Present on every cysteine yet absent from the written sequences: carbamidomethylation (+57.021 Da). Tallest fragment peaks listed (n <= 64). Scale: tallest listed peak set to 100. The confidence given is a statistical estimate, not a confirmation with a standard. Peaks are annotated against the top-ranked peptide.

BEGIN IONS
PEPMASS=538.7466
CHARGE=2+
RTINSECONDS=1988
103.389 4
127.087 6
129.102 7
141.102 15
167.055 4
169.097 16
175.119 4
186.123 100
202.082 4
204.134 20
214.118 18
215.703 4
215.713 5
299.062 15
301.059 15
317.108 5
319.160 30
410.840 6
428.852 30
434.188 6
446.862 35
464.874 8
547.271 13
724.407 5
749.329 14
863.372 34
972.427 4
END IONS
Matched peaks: y2 +GK at 204.134; y3 +N(+0.98) at 319.160; y4 +D at 434.188; y5 +L at 547.271; y7 +SD at 749.329; y8 +N at 863.372; b2 +NV at 214.118; y1-H2O at 129.102; a2 at 186.123; internal-NS at 202.082; internal-NSD at 317.108
Candidates:
- NVNSDLDN(+0.98)GK (confidence 99%)
Modifications: deamidation on N8
Monoisotopic mass: 1075.4782 Da
Precursor error: +0.4 ppm
Protein match: Collagen triple helix repeat-containing protein 1 (Cthrc1, A0A2B4SSN4)
Species: Stylophora pistillata
Residues the ladder does not order: N1-V2, S4-D5, G9-K10

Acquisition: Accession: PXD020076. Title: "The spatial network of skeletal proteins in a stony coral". Species of origin: Stylophora pistillata. Bleached skeletal powder cross-linked with BS3 (5 or 10 mM), decalcified in 0.5 M EDTA into soluble and insoluble fractions, SDS-PAGE stacked, in-gel trypsin digestion; C18 reversed-phase LC-MS/MS on Q Exactive HF, cross-link search. Experimental condition: material: skeleton (cleaned skeletal powder); treatment: BS3 cross-linking; extract: EDTA-soluble skeletal organic matrix. Proteolysis: trypsin. Recorded on Q Exactive HF.